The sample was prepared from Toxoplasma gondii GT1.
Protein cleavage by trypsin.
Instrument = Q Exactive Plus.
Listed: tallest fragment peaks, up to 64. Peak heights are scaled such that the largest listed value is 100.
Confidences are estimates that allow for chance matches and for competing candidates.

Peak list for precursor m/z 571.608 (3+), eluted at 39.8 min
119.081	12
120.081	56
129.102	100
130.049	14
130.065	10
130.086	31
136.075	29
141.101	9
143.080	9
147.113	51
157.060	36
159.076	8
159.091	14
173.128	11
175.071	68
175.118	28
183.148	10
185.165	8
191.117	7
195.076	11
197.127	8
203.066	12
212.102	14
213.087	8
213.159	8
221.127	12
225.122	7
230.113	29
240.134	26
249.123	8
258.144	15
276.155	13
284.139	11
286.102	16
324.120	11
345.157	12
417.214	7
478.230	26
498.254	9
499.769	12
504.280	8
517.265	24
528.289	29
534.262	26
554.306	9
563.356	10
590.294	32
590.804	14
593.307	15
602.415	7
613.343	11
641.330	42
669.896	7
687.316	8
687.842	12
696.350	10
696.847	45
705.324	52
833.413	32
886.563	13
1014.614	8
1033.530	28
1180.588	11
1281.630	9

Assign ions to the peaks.
y1 +K = 147.113, y2 +E = 276.155, y4 +WQ = 590.294, y5 +D = 705.324, y6 +K = 833.413, y6²⁺ = 417.214, y8 +SL = 1033.530, y8²⁺ = 517.265, y9 +F = 1180.588, y9²⁺ = 590.804, y10 +T = 1281.630, y10²⁺ = 641.330, b2 +DS = 203.066, y1-H2O = 129.102, y1-NH3 = 130.086, y2-H2O = 258.144, y5-H2O = 687.316, y11-H2O²⁺ = 696.350, y11-NH3²⁺ = 696.847, b3-H2O = 286.102, a2 = 175.071, internal-TQ-H2O = 212.102, internal-TF-CO = 221.127, internal-TQ = 230.113, internal-TF = 249.123, internal-TQTF = 478.230, Imm-F = 120.081, Imm-W = 159.091

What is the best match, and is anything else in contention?
DSTQTFSLKDWQEK
Confidence in the match: 99%

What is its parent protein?
Serine aminopeptidase S33 domain-containing protein (TGGT1_286580, S7UP07), residues 405 to 418.

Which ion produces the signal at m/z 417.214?
You are looking at y6²⁺ at m/z 417.214, which corresponds to the last 6 residues (KDWQEK), charge 2+.

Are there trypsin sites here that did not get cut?
Cleavage was missed after K9, for a total of 1.